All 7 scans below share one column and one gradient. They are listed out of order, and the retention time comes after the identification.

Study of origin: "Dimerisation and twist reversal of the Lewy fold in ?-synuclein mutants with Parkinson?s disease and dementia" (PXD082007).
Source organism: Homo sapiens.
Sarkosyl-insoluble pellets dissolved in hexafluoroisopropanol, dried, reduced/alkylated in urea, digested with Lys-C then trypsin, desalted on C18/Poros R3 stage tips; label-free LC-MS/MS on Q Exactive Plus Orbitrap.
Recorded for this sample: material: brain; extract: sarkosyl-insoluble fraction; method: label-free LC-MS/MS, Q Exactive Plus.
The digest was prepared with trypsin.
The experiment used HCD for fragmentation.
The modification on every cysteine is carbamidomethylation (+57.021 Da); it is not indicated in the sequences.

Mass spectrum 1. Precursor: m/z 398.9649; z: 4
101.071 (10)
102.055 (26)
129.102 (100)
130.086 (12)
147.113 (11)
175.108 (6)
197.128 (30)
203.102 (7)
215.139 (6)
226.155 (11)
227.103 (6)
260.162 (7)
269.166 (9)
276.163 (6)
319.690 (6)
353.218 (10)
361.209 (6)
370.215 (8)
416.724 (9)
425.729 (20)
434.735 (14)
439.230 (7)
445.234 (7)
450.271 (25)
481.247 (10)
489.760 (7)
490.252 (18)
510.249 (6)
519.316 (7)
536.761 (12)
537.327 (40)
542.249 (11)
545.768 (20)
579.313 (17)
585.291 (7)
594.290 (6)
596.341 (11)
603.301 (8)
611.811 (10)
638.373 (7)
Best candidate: ELKPEQETTPRHK 0.99
Peak identities: 129.102 -> y1-H2O, 537.327 -> y4, 102.055 -> a1, 450.271 -> b4-H2O, 425.729 -> y7-H2O++, 490.252 -> y8-NH3++, 579.313 -> b5-H2O, 434.735 -> y7++, 130.086 -> y1-NH3, 226.155 -> int KP, 147.113 -> y1, 353.218 -> b3-H2O, 101.071 -> immonium Q, 611.811 -> y10++, 269.166 -> y4++, 603.301 -> y10-NH3++, 370.215 -> y6++, 638.373 -> y5, 519.316 -> y4-H2O, 489.760 -> y8-H2O++, 203.102 -> int TT, 319.690 -> y5++, 175.108 -> int TT-CO, 227.103 -> int PE, 361.209 -> y6-H2O++, 215.139 -> a2
Retention time: 15.5 min

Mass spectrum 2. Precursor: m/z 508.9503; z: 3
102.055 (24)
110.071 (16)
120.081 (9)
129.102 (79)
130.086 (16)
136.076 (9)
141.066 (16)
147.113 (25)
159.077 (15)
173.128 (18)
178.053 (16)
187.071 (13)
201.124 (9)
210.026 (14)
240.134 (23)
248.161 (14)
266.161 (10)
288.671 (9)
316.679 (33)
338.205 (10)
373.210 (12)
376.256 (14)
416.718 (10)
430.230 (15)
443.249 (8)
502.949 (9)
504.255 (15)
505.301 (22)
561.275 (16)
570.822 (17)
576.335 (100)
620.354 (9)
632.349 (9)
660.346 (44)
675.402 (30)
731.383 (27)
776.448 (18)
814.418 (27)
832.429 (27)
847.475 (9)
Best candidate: EGVVHGVATVAEKTK 0.99
Peak identities: 576.335 -> y5, 129.102 -> y1-H2O, 660.346 -> b7-H2O, 675.402 -> y6, 731.383 -> b8-H2O, 832.429 -> b9-H2O, 147.113 -> y1, 102.055 -> a1, 505.301 -> y4, 776.448 -> y7, 173.128 -> int TV-CO, 570.822 -> y11++, 561.275 -> b6-H2O, 130.086 -> y1-NH3, 110.071 -> immonium H, 159.077 -> a2, 430.230 -> int AEKT, 504.255 -> b5-H2O, 376.256 -> y3, 248.161 -> y2, 187.071 -> b2, 416.718 -> b9-H2O++, 338.205 -> y6++, 288.671 -> y5++, 201.124 -> int TV, 620.354 -> y12++, 502.949 -> prec-H2O+++
Retention time: 49.3 min

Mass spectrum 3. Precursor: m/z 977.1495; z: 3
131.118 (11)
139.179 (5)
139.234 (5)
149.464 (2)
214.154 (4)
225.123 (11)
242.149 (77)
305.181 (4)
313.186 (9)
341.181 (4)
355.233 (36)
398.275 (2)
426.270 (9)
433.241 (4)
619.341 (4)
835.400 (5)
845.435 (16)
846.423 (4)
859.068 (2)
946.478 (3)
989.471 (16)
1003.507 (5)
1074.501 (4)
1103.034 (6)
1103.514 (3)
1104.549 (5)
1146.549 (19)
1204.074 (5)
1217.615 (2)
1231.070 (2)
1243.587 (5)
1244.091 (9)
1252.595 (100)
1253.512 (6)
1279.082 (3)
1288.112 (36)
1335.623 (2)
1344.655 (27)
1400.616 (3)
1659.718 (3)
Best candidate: IQIAPDSGGLPERSCMLTGTPESVQSAK 0.99
Peak identities: 1252.595 -> y24++, 242.149 -> b2, 355.233 -> b3, 1288.112 -> y25++, 1344.655 -> y26++, 1146.549 -> y22++, 845.435 -> y8, 989.471 -> y18++, 225.123 -> b2-NH3, 313.186 -> int QIA, 426.270 -> b4, 1244.091 -> y24-NH3++, 1103.034 -> y21++, 1003.507 -> y10, 1104.549 -> y11, 1204.074 -> y23++, 1243.587 -> y24-H2O++, 214.154 -> a2, 433.241 -> y4, 619.341 -> y6, 305.181 -> y3, 946.478 -> y9, 398.275 -> a4
Retention time: 132.8 min

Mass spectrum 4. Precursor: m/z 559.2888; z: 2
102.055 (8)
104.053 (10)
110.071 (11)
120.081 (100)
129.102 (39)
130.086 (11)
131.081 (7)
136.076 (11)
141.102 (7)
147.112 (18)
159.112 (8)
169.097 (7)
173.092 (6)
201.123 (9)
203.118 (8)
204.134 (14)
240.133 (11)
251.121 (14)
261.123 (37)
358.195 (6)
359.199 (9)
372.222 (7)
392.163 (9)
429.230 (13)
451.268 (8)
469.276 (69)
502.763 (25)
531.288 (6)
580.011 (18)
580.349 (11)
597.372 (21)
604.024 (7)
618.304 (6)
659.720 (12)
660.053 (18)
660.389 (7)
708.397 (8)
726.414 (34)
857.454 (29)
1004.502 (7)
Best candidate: (ac)-AFMEKPPAGK 0.99
Peak identities: 120.081 -> immonium F, 469.276 -> y5, 129.102 -> y1-H2O, 261.123 -> b2, 726.414 -> y7, 857.454 -> y8, 502.763 -> y9++, 597.372 -> y6, 147.112 -> y1, 204.134 -> y2, 429.230 -> y8++, 130.086 -> y1-NH3, 580.349 -> y6-NH3, 104.053 -> immonium M, 392.163 -> b3, 708.397 -> y7-H2O, 102.055 -> immonium E, 372.222 -> y4, 141.102 -> int PA-CO, 169.097 -> int PA
Retention time: 75.5 min

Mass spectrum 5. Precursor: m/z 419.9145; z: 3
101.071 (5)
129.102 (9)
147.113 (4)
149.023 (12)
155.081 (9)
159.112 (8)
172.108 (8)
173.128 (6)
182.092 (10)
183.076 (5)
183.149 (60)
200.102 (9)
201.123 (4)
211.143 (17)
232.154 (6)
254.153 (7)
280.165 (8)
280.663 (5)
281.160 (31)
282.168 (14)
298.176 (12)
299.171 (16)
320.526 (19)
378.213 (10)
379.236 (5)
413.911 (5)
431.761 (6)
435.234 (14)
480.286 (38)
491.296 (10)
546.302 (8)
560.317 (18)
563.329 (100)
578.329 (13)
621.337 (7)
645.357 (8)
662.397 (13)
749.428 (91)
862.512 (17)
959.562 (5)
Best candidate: QAVPISVPRYK 0.99
Peak identities: 563.329 -> y4, 749.428 -> y6, 183.149 -> int PI-CO, 480.286 -> y8++, 281.160 -> b3-H2O, 320.526 -> y8+++, 862.512 -> y7, 211.143 -> int PI, 299.171 -> b3, 282.168 -> y4++, 662.397 -> y5, 578.329 -> b6-H2O, 298.176 -> int PIS, 182.092 -> b2-H2O, 378.213 -> b4-H2O, 491.296 -> b5-H2O, 129.102 -> y1-H2O, 200.102 -> b2, 546.302 -> y4-NH3, 280.165 -> int PIS-H2O, 172.108 -> a2, 431.761 -> y7++, 173.128 -> int IS-CO, 413.911 -> prec-H2O+++, 183.076 -> b2-NH3, 101.071 -> a1, 959.562 -> y8, 147.113 -> y1, 201.123 -> int IS
Retention time: 85.1 min

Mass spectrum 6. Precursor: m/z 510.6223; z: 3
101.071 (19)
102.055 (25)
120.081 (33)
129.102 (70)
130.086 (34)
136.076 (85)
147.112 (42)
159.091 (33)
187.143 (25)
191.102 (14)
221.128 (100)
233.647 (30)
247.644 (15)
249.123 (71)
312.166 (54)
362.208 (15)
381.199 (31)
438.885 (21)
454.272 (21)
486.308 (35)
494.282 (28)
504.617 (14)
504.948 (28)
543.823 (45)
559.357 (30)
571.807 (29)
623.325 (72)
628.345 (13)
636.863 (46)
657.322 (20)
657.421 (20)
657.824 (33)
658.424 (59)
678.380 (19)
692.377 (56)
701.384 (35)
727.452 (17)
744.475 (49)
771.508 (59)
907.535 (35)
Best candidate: RHSLEYSLRIQK 0.99
Peak identities: 136.076 -> immonium Y, 623.325 -> b5, 129.102 -> y1-H2O, 692.377 -> b11++, 312.166 -> b5++, 744.475 -> y6, 147.112 -> y1, 907.535 -> y7, 130.086 -> y1-NH3, 381.199 -> b3, 571.807 -> b9++, 504.948 -> prec-NH3+++, 494.282 -> b4, 102.055 -> immonium E, 454.272 -> y7++, 678.380 -> y11-H2O++, 101.071 -> immonium Q, 727.452 -> y6-NH3, 247.644 -> b4++, 191.102 -> b3++, 504.617 -> prec-H2O+++, 628.345 -> b10++
Retention time: 63.1 min

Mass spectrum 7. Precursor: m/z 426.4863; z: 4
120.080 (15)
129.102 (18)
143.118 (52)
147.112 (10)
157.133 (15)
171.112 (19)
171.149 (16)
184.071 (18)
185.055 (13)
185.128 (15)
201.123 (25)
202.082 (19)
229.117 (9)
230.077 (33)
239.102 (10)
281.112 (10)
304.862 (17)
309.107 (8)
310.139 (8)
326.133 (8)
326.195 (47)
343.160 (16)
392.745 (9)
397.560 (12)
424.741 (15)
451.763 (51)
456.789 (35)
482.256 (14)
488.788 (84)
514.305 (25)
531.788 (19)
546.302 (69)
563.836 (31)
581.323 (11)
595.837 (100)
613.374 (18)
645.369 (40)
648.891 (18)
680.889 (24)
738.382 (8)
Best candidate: NDLAVVDVRIGM(ox)TRK 0.99
Peak identities: 595.837 -> y10++, 488.788 -> y8++, 546.302 -> y9++, 143.118 -> int AV-CO, 326.195 -> y8+++, 645.369 -> y11++, 456.789 -> y8-CH4SO++, 230.077 -> b2, 563.836 -> y10-CH4SO++, 201.123 -> int DL-CO, 514.305 -> y9-CH4SO++, 680.889 -> y12++, 171.112 -> int AV, 202.082 -> a2, 129.102 -> y1-H2O, 648.891 -> y12-CH4SO++, 613.374 -> y11-CH4SO++, 343.160 -> b3, 185.128 -> int LA, 157.133 -> int LA-CO, 397.560 -> y10+++, 147.112 -> y1, 229.117 -> int DL, 326.133 -> b3-NH3
Retention time: 93.4 min